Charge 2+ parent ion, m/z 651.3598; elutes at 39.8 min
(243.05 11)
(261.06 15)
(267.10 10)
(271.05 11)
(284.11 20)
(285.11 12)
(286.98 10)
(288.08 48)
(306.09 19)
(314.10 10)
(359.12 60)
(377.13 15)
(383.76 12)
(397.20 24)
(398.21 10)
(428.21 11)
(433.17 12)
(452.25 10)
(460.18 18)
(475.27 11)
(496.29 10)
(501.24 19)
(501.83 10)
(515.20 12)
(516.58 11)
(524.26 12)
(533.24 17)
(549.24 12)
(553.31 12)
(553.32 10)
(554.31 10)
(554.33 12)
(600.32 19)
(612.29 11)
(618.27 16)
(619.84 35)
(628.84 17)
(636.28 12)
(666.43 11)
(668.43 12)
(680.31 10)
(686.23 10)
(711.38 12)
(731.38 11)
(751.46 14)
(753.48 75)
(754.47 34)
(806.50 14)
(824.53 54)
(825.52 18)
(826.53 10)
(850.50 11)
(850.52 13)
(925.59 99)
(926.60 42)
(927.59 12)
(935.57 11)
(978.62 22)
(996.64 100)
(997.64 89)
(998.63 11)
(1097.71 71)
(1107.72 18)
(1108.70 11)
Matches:
1) [+57.0215]-FTATASLGVIHK (favoured)
Annotation:
| m/z | ion |
|---|---|
| 284.11 | y2 |
| 397.20 | y3 |
| 496.29 | y4 |
| 553.31 | y5 |
| 666.43 | y6 |
| 753.48 | y7 |
| 824.53 | y8 |
| 925.59 | y9 |
| 996.64 | y10 |
| 1097.71 | y11 |
| 306.09 | b2 |
| 377.13 | b3 |
| 549.24 | b5 |
| 636.28 | b6 |
| 806.50 | b8 |
| 978.62 | y10-H2O |
| 288.08 | b2-H2O |
| 359.12 | b3-H2O |
| 460.18 | b4-H2O |
| 618.27 | b6-H2O |
| 731.38 | b7-H2O |
| 754.47 | y7 isotope |
| 825.52 | y8 isotope |
| 926.60 | y9 isotope |

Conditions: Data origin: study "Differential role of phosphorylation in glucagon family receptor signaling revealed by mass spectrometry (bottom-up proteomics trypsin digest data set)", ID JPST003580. Biological source: Homo sapiens. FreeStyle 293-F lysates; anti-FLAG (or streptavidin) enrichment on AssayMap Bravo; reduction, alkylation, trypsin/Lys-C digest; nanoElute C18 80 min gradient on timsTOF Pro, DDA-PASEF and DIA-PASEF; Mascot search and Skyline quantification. Sample conditions: strain: FreeStyle 293-F; material: cells; treatment: GIP (1-42); dose: 1 µM; time: 10 min. The sample was digested using trypsin. Fragment m/z values are accurate only to about 0.5.